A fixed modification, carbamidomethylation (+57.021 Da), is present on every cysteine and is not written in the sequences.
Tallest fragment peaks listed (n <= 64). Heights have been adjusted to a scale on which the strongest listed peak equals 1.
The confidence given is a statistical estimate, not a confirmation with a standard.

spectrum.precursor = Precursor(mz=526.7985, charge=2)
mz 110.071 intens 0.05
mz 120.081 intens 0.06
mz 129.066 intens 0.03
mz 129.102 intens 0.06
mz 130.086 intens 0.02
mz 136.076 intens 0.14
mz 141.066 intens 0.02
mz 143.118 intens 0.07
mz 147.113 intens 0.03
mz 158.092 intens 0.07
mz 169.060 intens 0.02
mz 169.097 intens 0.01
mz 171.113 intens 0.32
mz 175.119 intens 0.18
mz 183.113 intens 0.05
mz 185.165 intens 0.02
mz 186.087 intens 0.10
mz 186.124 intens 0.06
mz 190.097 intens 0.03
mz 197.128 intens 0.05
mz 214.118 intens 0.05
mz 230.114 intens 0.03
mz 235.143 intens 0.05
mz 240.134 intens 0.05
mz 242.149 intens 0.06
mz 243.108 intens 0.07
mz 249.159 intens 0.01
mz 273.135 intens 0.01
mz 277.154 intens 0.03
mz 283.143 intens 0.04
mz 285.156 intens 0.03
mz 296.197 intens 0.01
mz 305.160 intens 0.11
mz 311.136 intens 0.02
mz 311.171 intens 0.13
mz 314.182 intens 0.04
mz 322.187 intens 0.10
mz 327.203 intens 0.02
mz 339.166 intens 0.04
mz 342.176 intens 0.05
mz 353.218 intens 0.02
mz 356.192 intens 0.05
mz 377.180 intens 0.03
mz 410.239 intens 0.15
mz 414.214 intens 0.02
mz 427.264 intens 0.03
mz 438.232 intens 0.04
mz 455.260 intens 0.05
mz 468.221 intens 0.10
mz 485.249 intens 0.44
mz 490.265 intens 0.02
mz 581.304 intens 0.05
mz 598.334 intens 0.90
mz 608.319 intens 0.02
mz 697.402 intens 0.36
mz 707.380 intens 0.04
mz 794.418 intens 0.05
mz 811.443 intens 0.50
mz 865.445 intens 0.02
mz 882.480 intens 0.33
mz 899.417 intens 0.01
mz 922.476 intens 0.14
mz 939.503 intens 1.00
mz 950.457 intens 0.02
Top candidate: LGANVLYFR, 0.99
Mods: none | Explained intensity: 85% | Backbone bonds with an ion: 8 of 8 | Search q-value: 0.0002 | Protein: Uncharacterized protein LOC408421 (408421, A0A7M7RBU2) | Protein positions: 113-121 | Taxon: Apis mellifera | Neutral mass: 1051.582 Da
Marked peaks: 175.119 -> y1; 322.187 -> y2; 485.249 -> y3; 598.334 -> y4; 697.402 -> y5; 811.443 -> y6; 882.480 -> y7; 939.503 -> y8; 171.113 -> b2; 242.149 -> b3; 356.192 -> b4; 455.260 -> b5; 158.092 -> y1-NH3; 305.160 -> y2-NH3; 468.221 -> y3-NH3; 581.304 -> y4-NH3; 794.418 -> y6-NH3; 922.476 -> y8-NH3; 339.166 -> b4-NH3; 438.232 -> b5-NH3; 143.118 -> a2; 427.264 -> a5; 129.066 -> int(GA); 186.087 -> int(AN); 186.124 -> int(NV-CO); 214.118 -> int(NV); 243.108 -> int(GAN); 249.159 -> int(LY-CO); 277.154 -> int(LY); 283.143 -> int(YF-CO); 285.156 -> int(ANV); 311.136 -> int(YF); 327.203 -> int(NVL); 342.176 -> int(GANV); 490.265 -> int(NVLY); 120.081 -> Imm-F; 136.076 -> Imm-Y

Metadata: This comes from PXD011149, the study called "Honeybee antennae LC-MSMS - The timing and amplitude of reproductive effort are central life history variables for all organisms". Sample source (organism): Apis mellifera. Cleaved with trypsin. Which instrument? Q Exactive.